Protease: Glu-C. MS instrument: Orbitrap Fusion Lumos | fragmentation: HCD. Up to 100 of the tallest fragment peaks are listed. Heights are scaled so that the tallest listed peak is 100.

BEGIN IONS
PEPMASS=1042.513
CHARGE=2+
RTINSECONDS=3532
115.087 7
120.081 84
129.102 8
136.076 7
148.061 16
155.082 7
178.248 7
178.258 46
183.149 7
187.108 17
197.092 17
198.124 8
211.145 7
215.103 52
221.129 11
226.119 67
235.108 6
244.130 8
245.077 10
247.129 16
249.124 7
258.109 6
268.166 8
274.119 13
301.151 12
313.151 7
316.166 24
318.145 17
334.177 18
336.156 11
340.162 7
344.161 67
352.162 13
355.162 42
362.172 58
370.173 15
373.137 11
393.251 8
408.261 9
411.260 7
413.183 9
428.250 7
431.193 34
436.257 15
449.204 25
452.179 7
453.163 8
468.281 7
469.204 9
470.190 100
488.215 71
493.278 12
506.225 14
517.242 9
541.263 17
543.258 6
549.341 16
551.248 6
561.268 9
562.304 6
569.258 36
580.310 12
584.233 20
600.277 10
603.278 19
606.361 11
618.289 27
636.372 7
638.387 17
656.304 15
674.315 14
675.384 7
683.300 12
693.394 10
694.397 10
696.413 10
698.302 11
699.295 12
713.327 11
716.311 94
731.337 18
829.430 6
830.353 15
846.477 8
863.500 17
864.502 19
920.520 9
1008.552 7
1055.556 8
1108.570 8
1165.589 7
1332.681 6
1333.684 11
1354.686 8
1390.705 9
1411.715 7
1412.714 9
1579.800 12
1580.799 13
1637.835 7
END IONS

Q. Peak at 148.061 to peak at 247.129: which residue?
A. Gap: 99.068 | Match: valine (V) | Residue mass: 99.068

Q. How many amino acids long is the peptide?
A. 20 residues in total.

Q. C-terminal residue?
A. Glutamate (E).

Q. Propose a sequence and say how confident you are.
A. [Acetyl]-ATFSGPAGPILSLNPQEDVE
Assignment confidence: 0.99

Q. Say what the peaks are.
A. 120.08 imm(F), 148.06 y(1), 155.08 internal GP, 183.15 internal PI-28, 187.11 a(2), 197.09 b(2)-18, 198.12 internal PQ-28, 211.15 internal PI, 215.10 b(2), 221.13 internal TF-28, 226.12 internal PQ, 235.11 internal FS, 245.08 internal ED, 247.13 y(2), 249.12 internal TF, 258.11 internal QE, 268.17 internal GPI, 313.15 internal SGPA, 318.15 internal TFS-18, 334.18 a(3), 336.16 internal TFS, 340.16 internal NPQ, 344.16 b(3)-18, 355.16 internal PQE, 362.17 b(3), 373.14 internal QED, 411.26 internal PILS, 428.25 internal LSLN, 431.19 b(4)-18, 436.26 internal PAGPI, 449.20 b(4), 469.20 internal NPQE, 470.19 internal PQED, 488.22 b(5)-18, 506.23 b(5), 549.34 internal PAGPIL, 569.26 internal PQEDV, 603.28 b(6), 638.39 internal PILSLN, 656.30 b(7)-18, 674.32 b(7), 698.30 y(6)-18, 713.33 b(8)-18, 716.31 y(6), 731.34 b(8), 830.35 y(7)

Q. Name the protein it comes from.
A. MKI67 FHA domain-interacting nucleolar phosphoprotein (NIFK, Q9BYG3), residues 2 to 21.